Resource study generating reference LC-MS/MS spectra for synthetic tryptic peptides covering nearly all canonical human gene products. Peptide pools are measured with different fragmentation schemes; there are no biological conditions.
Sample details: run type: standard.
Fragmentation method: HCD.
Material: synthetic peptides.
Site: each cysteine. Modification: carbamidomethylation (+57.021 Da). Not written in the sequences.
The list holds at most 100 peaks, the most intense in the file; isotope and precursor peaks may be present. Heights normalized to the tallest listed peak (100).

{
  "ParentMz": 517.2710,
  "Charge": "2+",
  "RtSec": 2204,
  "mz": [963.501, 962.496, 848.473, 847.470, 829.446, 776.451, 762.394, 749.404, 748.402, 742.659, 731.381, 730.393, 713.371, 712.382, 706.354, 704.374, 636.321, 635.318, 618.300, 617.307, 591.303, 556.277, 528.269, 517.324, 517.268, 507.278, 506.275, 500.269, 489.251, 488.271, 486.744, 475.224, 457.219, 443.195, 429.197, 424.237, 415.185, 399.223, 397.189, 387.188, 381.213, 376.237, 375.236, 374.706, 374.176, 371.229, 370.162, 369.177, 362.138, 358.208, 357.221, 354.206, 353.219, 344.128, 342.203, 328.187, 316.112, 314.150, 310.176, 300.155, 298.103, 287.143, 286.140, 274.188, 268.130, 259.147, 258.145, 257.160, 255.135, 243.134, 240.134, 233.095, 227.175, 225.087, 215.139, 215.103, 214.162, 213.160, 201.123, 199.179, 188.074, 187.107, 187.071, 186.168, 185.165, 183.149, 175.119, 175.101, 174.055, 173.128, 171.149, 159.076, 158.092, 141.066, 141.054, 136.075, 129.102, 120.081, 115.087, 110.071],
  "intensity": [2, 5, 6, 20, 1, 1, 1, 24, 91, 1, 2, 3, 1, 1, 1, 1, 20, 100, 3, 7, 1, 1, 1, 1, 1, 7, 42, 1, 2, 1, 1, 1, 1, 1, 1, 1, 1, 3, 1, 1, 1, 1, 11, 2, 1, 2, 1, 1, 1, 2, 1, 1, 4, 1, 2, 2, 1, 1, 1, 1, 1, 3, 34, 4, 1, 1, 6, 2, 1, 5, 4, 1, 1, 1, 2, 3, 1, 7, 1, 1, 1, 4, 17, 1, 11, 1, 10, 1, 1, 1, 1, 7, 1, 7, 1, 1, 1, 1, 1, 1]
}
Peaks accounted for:
175.119  y1 +R
274.188  y2 +V
375.236  y3 +T
506.275  y4 +M
635.318  y5 +E
748.402  y6 +L
374.706  y6++
847.470  y7 +V
424.237  y7++
962.496  y8 +D
187.071  b2 +AD
286.140  b3 +V
399.223  b4 +L
528.269  b5 +E
158.092  y1-NH3
257.160  y2-NH3
357.221  y3-H2O
358.208  y3-NH3
489.251  y4-NH3
617.307  y5-H2O
730.393  y6-H2O
731.381  y6-NH3
268.130  b3-H2O
381.213  b4-H2O
159.076  a2
258.145  a3
371.229  a4
500.269  a5
517.268  p++
173.128  internal TV-CO
185.165  internal VL-CO
187.107  internal DV-CO
201.123  internal TV
213.160  internal VL
215.103  internal DV
215.139  internal LE-CO
233.095  internal MT
243.134  internal LE
328.187  internal DVL
342.203  internal VLE
344.128  internal EMT-H2O
362.138  internal EMT
374.176  internal LEM
475.224  internal LEMT
186.168  internal VL-CO M+1
188.074  b2 M+1
214.162  internal VL M+1
259.147  a3 M+1
287.143  b3 M+1
376.237  y3 M+1
507.278  y4 M+1
636.321  y5 M+1
749.404  y6 M+1
848.473  y7 M+1
963.501  y8 M+1
Potential peptides: {"ADVLEMTVR": 0.99}
Theoretical neutral mass: 1032.5274 Da | Error: +0.1 ppm | Share of listed intensity explained: 91% | Residues whose order the peaks leave open: none